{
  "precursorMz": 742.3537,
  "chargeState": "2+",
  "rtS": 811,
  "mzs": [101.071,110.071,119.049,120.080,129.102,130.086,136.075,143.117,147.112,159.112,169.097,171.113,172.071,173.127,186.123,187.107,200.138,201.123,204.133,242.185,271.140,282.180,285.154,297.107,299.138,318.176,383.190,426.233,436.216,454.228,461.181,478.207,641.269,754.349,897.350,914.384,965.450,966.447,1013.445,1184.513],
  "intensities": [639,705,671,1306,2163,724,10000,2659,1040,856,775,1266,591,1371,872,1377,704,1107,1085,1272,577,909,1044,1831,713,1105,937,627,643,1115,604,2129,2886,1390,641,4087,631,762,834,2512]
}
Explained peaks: 147.112 y1 +K | 204.133 y2 +G | 318.176 y3 +N | 478.207 y4 +C[Carbamidomethyl] | 641.269 y5 +Y | 754.349 y6 +L | 914.384 y7 +C[Carbamidomethyl] | 1013.445 y8 +V | 1184.513 y10 +GN | 187.107 b2 +VS | 129.102 y1-H2O | 130.086 y1-NH3 | 186.123 y2-H2O | 461.181 y4-NH3 | 897.350 y7-NH3 | 169.097 b2-H2O | 282.180 b3-H2O | 454.228 b5-NH3 | 159.112 a2 | 143.117 int. IG-CO | 171.113 int. IG | 172.071 int. GN | 173.127 int. SI-CO | 201.123 int. SI | 271.140 int. GNV | 285.154 int. IGN | 136.075 imm(Y)
Candidate peptides:
* VSIGNVC[Carbamidomethyl]LYC[Carbamidomethyl]NGK 99%
Modified residues: carbamidomethylation on C7 and carbamidomethylation on C10 | Molecular formula: C62H102N18O20S2 | Calculated mass: 1482.6959 Da | Mass error: -2.1 ppm | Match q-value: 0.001 | Protein match: C2H2-type zinc finger-containing protein (DDB_G0290029, Q54GN9) | Residues: 191-203 | Protein's organism: Dictyostelium discoideum | Stretches of unproven order: V1-S2, G4-N5

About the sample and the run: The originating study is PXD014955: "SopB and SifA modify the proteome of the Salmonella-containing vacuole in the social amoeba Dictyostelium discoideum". Species listed for the study: Dictyostelium discoideum and Salmonella enterica subsp. enterica serovar Typhimurium str. 14028S. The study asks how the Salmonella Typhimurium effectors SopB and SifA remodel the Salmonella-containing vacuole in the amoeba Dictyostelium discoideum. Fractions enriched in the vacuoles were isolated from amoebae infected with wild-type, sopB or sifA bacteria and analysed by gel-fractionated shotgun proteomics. Recorded for this sample: fraction: gel slice 6. The protein sample was treated with trypsin for digestion. The mass spectrometer used was Q Exactive, with HCD as the fragmentation method.